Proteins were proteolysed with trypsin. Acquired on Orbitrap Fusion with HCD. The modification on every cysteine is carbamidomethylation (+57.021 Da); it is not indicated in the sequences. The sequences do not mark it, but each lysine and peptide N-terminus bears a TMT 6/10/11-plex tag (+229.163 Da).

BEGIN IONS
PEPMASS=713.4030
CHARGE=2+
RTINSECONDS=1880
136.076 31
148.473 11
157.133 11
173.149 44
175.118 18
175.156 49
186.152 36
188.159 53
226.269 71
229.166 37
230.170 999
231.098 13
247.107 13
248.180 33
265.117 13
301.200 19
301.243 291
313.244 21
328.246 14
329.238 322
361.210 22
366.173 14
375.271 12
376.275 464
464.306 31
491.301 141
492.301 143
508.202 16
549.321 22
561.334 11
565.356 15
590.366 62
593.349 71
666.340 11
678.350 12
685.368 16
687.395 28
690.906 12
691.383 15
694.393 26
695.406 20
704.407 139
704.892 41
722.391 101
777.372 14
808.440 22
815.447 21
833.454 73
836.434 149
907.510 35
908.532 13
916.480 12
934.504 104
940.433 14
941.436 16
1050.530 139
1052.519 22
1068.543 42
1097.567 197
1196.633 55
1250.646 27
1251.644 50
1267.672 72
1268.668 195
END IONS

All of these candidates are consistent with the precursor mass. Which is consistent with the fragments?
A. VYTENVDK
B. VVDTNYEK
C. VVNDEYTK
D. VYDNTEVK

Result: A, VYTENVDK. Tally of matched b and y ions: 13 for A, 4 for B, 4 for C and 6 for D.

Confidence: 99%
Ion assignments:
- 136.076: imm(Y)
- 230.170: tag ion
- 231.098: TE internal
- 247.107: YT-H2O internal
- 265.117: YT internal
- 301.243: a1
- 329.238: b1
- 376.275: y1
- 464.306: a2
- 491.301: y2
- 492.301: b2
- 508.202: YTEN internal
- 565.356: a3
- 590.366: y3
- 593.349: b3
- 694.393: a4
- 704.407: y4
- 704.892: p-NH3++
- 722.391: b4
- 808.440: a5
- 815.447: y5-H2O
- 833.454: y5
- 836.434: b5
- 934.504: y6
- 1050.530: b7
- 1097.567: y7